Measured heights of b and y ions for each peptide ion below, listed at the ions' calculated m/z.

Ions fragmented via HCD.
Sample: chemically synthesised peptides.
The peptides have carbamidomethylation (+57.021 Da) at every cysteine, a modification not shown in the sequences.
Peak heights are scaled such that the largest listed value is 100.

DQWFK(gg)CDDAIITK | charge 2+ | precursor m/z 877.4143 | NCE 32
147.1128, 24 y(1)
244.0928, 100 b(2)
248.1605, 55 y(2)
361.2445, 35 y(3)
430.1721, 41 b(3)
474.3286, 12 y(4)
545.3657, 16 y(5)
577.2405, 6 b(4)
589.2977, 12 y(9) 2+
660.3926, 11 y(6)
662.8319, 17 y(10) 2+
755.8716, 12 y(11) 2+
775.4196, 17 y(7)
935.4503, 63 y(8)
1177.5881, 52 y(9)
1324.6566, 45 y(10)
1510.7358, 15 y(11)

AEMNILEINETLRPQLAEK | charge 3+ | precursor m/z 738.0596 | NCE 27
147.1128, 3 y(1)
201.0870, 23 b(2)
276.1554, 2 y(2)
332.1275, 4 b(3)
347.1925, 3 y(3)
446.1704, 10 b(4)
559.2545, 10 b(5)
592.8353, 1 y(10) 2+
649.8568, 8 y(11) 2+
672.3385, 1 b(6)
685.3879, 5 y(6)
706.3988, 20 y(12) 2+
770.9201, 39 y(13) 2+
827.4622, 100 y(14) 2+
841.4890, 2 y(7)
884.0042, 21 y(15) 2+
933.4931, 1 b(16) 2+
941.0256, 25 y(16) 2+
954.5731, 1 y(8)
1006.5459, 19 y(17) 2+
1055.6207, 2 y(9)
1298.7063, 3 y(11)
1411.7904, 2 y(12)

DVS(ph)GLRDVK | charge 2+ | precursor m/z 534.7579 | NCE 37
147.1128, 65 y(1)
215.1026, 8 b(2)
246.1812, 100 y(2)
344.2110, 2 y(6) 2+
361.2082, 3 y(3)
382.1010, 1 b(3)
517.3093, 8 y(4)
630.3933, 7 y(5)
687.4148, 28 y(6)
823.3346, 4 b(7)
854.4131, 5 y(7)

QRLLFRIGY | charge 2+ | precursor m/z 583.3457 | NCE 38
182.0812, 51 y(1)
239.1026, 37 y(2)
285.1670, 28 b(2)
398.2510, 8 b(3)
407.7560, 37 b(6) 2+
464.2980, 6 b(7) 2+
492.8087, 44 b(8) 2+
508.2878, 24 y(4)
511.3351, 24 b(4)
519.3163, 8 y(8) 2+
655.3562, 59 y(5)
658.4035, 23 b(5)
768.4403, 47 y(6)
881.5244, 100 y(7)

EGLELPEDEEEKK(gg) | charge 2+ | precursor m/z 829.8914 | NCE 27
187.0713, 4 b(2)
261.1557, 3 y(1)
300.1554, 9 b(3)
389.2507, 5 y(2)
429.1980, 16 b(4)
518.2933, 3 y(3)
542.2820, 9 b(5)
559.2540, 11 y(8) 2+
615.7961, 5 y(9) 2+
647.3359, 2 y(4)
776.3785, 3 y(5)
891.4054, 5 y(6)
1020.4480, 3 y(7)
1117.5007, 100 y(8)
1230.5848, 13 y(9)
1359.6274, 4 y(10)

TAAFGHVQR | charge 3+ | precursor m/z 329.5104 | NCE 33
173.0921, 17 b(2)
175.1190, 48 y(1)
244.1292, 1 b(3)
270.1561, 50 y(4) 2+
298.6668, 38 y(5) 2+
303.1775, 32 y(2)
372.2010, 21 y(6) 2+
402.2459, 79 y(3)
407.7196, 6 y(7) 2+
539.3049, 26 y(4)
596.3263, 100 y(5)
743.3947, 24 y(6)
814.4318, 3 y(7)

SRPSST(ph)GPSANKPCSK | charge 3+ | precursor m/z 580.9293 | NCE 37
147.1128, 13 y(1)
234.1448, 9 y(2)
244.1404, 11 b(2)
394.1755, 10 y(3)
402.7053, 13 y(7) 2+
428.2252, 15 b(4)
491.2282, 100 y(4)
494.7477, 14 y(9) 2+
619.3232, 11 y(5)
733.3661, 26 y(6)
804.4033, 28 y(7)
891.4353, 31 y(8)
988.4880, 8 y(9)

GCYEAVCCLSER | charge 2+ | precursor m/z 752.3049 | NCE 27
175.1190, 6 y(1)
218.0594, 41 b(2)
304.1616, 4 y(2)
381.1227, 14 b(3)
391.1936, 19 y(3)
462.2073, 3 y(7) 2+
504.2776, 7 y(4)
510.1653, 10 b(4)
562.2472, 2 y(9) 2+
581.2025, 12 b(5)
643.7788, 9 y(10) 2+
664.3083, 18 y(5)
680.2708, 10 b(6)
824.3389, 100 y(6)
840.3015, 3 b(7)
923.4073, 60 y(7)
994.4445, 71 y(8)
1123.4871, 41 y(9)
1286.5504, 37 y(10)